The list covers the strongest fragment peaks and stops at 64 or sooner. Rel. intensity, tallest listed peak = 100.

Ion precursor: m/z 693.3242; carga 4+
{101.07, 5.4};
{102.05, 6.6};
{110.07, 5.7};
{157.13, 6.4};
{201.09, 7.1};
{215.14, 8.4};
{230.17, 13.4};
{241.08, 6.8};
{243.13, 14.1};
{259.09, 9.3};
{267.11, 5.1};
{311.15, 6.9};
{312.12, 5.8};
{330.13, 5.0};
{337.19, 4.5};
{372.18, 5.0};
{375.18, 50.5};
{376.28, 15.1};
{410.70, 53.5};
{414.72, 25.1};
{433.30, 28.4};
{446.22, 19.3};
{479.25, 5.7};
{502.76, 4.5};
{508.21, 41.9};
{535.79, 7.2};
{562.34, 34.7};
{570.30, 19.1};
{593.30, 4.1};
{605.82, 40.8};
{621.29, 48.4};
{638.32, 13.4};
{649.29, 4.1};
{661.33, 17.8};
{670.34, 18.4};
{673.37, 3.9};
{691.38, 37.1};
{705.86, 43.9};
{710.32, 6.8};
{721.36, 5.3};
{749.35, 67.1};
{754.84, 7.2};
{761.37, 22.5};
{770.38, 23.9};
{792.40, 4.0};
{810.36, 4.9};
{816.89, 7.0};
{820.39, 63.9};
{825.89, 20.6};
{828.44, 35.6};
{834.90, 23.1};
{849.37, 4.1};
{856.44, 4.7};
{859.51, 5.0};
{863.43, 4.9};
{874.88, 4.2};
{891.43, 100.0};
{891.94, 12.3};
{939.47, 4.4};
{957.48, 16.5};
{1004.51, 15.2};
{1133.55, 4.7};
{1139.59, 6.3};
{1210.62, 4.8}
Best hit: (+229.16)-C(+45.99)ELQAALEEAEAS(+79.97)LEHEEGK(+229.16)
Est. probability: 50%
Could also be: (+229.16)-C(+45.99)EIQAALEEAEAS(+79.97)LEHEEGK(+229.16) (50%)
Leucine and isoleucine cannot be told apart here.
Fragment ions for the first candidate:
- immonium Q, 101.07
- immonium E, 102.05
- immonium H, 110.07
- int(EA), 201.09
- int(EL-CO), 215.14
- tag ion, 230.17
- int(EE-H2O), 241.08
- int(EL), 243.13
- int(EE), 259.09
- int(EH), 267.11
- int(EEA-H2O), 312.12
- int(EEA), 330.13
- y4-H2O²⁺, 337.19
- int(LEE), 372.18
- y1, 376.28
- y5²⁺, 414.72
- y2, 433.30
- y6²⁺, 479.25
- b2, 508.21
- y7²⁺, 535.79
- y3, 562.34
- y8-H3PO4²⁺, 570.30
- a3, 593.30
- y9-H3PO4²⁺, 605.82
- b3, 621.29
- y10-H3PO4²⁺, 670.34
- y4-H2O, 673.37
- y4, 691.38
- y11-H3PO4²⁺, 705.86
- y10-H2O²⁺, 710.32
- a4, 721.36
- b4, 749.35
- y11²⁺, 754.84
- y12-H3PO4²⁺, 770.38
- a5, 792.40
- y12-H2O²⁺, 810.36
- b5, 820.39
- y5, 828.44
- y13-H3PO4²⁺, 834.90
- a6, 863.43
- y13-H2O²⁺, 874.88
- b6, 891.43
- y6-H2O, 939.47
- y6, 957.48
- b7, 1004.51
- b8, 1133.55
- y8-H3PO4, 1139.59
- y9-H3PO4, 1210.62

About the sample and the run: Species of origin: Mus musculus. The sample: strain: C57BL/6J; material: quadriceps muscle; extract: TiO2 phosphopeptide enrichment (acetyl-lysine flow-through); sex: male; mixed groups: young, aged, aged + Corylin, pooled reference. Protein digestion was performed with trypsin. What were the spectra measured on? Orbitrap Fusion Lumos.